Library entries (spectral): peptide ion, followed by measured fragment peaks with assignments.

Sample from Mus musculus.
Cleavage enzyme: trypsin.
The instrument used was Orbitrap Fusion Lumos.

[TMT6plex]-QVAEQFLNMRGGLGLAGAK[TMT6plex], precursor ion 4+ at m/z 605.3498
120.081 [0.351] "immonium F";
143.118 [0.046];
173.150 [0.032];
175.119 [0.034];
224.160 [0.038] "y(2)++";
230.171 [0.405] "whole tag";
248.181 [0.246];
329.193 [0.044];
330.235 [0.070] "a(1)";
358.230 [0.259] "b(1)";
376.277 [0.679] "y(1)";
429.303 [0.057] "a(2)";
447.314 [0.298] "y(2)";
457.298 [0.263] "b(2)";
504.336 [1.000] "y(3)";
528.336 [0.248] "b(3)";
534.295 [0.029];
552.279 [0.033];
570.981 [0.032];
571.315 [0.075];
575.373 [0.343] "y(4)";
577.352 [0.035];
588.317 [0.035];
630.380 [0.029] "y(11)++";
657.379 [0.231] "b(4)";
674.405 [0.041];
686.342 [0.051];
687.399 [0.095] "y(12)++";
723.891 [0.030] "b(10)++";
724.393 [0.038] "b(10)++ isotope";
743.942 [0.056] "y(13)++";
744.442 [0.059] "y(13)++ isotope";
757.442 [0.040] "a(5)";
766.917 [0.033];
767.418 [0.039];
771.431 [0.047];
780.913 [0.117] "b(12)++";
781.415 [0.127] "b(12)++ isotope";
785.437 [0.291] "b(5)";
799.426 [0.055];
817.475 [0.037] "y(14)++";
817.977 [0.050] "y(14)++ isotope";
823.458 [0.140];
823.959 [0.162];
837.455 [0.110] "b(13)++";
837.956 [0.130] "b(13)++ isotope";
843.463 [0.035];
843.966 [0.048];
844.472 [0.083];
851.968 [0.150];
852.470 [0.178];
857.455 [0.050] "b(14)-NH3++";
857.954 [0.061] "b(14)-NH3++ isotope";
865.966 [0.643] "b(14)++";
866.467 [0.831] "b(14)++ isotope";
900.499 [0.030];
908.510 [0.187];
909.011 [0.283];
922.508 [0.083] "b(15)++";
932.505 [0.125] "b(6)";
1045.590 [0.042] "b(7)";
1159.635 [0.045] "b(8)";
1660.896 [0.033];
1662.894 [0.033]
Est. probability: 99%

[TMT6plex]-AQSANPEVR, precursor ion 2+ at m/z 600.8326
136.076 [0.065];
142.098 [0.093];
158.093 [0.156] "y(1)-NH3";
167.093 [0.061];
170.396 [0.039];
175.119 [0.907] "y(1)";
176.160 [0.038];
178.301 [0.068];
188.160 [0.057];
199.108 [0.133] "internal-PE-CO";
227.103 [0.189] "internal-PE";
229.167 [0.038];
230.171 [0.710] "whole tag";
243.097 [0.047];
248.181 [0.072];
257.161 [0.179] "y(2)-NH3";
273.213 [0.217] "a(1)";
274.188 [0.931] "y(2)";
285.166 [0.101];
301.208 [0.244] "b(1)";
309.670 [0.039];
318.233 [0.038];
326.172 [0.052] "internal-PEV";
341.146 [0.044] "internal-NPE";
356.182 [0.045];
367.183 [0.066];
376.276 [0.051];
384.151 [0.041];
401.272 [0.074] "a(2)";
415.540 [0.038];
429.266 [0.231] "b(2)";
440.252 [0.045];
455.727 [0.071];
465.247 [0.043];
483.257 [0.257] "y(4)-NH3";
488.304 [0.055] "a(3)";
500.284 [0.171] "y(4)";
516.299 [0.289] "b(3)";
557.304 [0.044];
559.340 [0.066] "a(4)";
587.336 [0.382] "b(4)";
597.299 [0.125] "y(5)-NH3";
604.360 [0.040];
614.326 [0.059] "y(5)";
656.356 [0.086];
673.384 [0.126] "a(5)";
685.365 [0.093] "y(6)";
701.379 [1.000] "b(5)";
772.396 [0.123] "y(7)";
798.431 [0.042] "b(6)";
882.449 [0.045] "y(8)-H2O";
883.430 [0.057] "y(8)-NH3";
899.481 [0.109] "a(7)";
900.456 [0.148] "y(8)";
910.446 [0.058] "b(7)-NH3";
927.474 [0.301] "b(7)";
971.491 [0.199];
1003.575 [0.044];
1025.510 [0.070];
1028.513 [0.045];
1033.042 [0.047];
1042.529 [0.343];
1043.528 [0.612];
1046.537 [0.459]
Est. probability: 99%

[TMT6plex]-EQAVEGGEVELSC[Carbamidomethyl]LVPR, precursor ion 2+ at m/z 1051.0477
132.262 [0.079];
133.043 [0.098] "immonium C(cam)";
140.082 [0.151];
149.999 [0.077];
158.093 [0.115] "y(1)-NH3";
163.447 [0.077];
175.119 [0.344] "y(1)";
187.072 [0.111] "internal-EG";
188.160 [0.133];
200.346 [0.081];
201.124 [0.076] "internal-LS";
222.516 [0.087];
229.119 [0.173] "internal-VE";
230.171 [0.970] "whole tag";
244.093 [0.127] "internal-EGG";
255.146 [0.470] "y(2)-NH3";
272.172 [0.453] "y(2)";
286.141 [0.098] "internal-VEG";
331.219 [0.465] "a(1)";
359.214 [0.915] "b(1)";
361.155 [0.089] "internal-LSC[Carbamidomethyl]";
371.241 [0.129] "y(3)";
376.241 [0.124];
383.480 [0.086];
415.859 [0.085];
427.181 [0.092];
459.277 [0.285] "a(2)";
472.205 [0.147];
487.272 [1.000] "b(2)";
488.644 [0.083];
493.824 [0.079];
530.315 [0.461] "a(3)";
558.310 [0.794] "b(3)";
601.246 [0.102];
629.382 [0.143] "a(4)";
657.378 [0.438] "b(4)";
714.330 [0.111];
731.385 [0.169] "y(6)";
738.135 [0.082];
786.422 [0.371] "b(5)";
798.396 [0.093];
843.445 [0.127] "b(6)";
844.469 [0.249] "y(7)";
900.462 [0.176] "b(7)";
1029.505 [0.632] "b(8)";
1072.586 [0.178] "y(9)";
1114.816 [0.090];
1128.573 [0.120] "b(9)";
1129.582 [0.136] "b(9) isotope";
1133.442 [0.091];
1257.616 [0.236] "b(10)";
1297.585 [0.086];
1315.671 [0.223] "y(12)";
1316.670 [0.314] "y(12) isotope";
1381.794 [0.090];
1444.718 [0.128] "y(13)";
1445.716 [0.204] "y(13) isotope";
1461.474 [0.092];
1544.780 [0.231];
1614.825 [0.099] "y(15)";
1615.816 [0.191] "y(15) isotope";
1926.937 [0.118];
1942.940 [0.146];
1945.945 [0.115]
Est. probability: 99%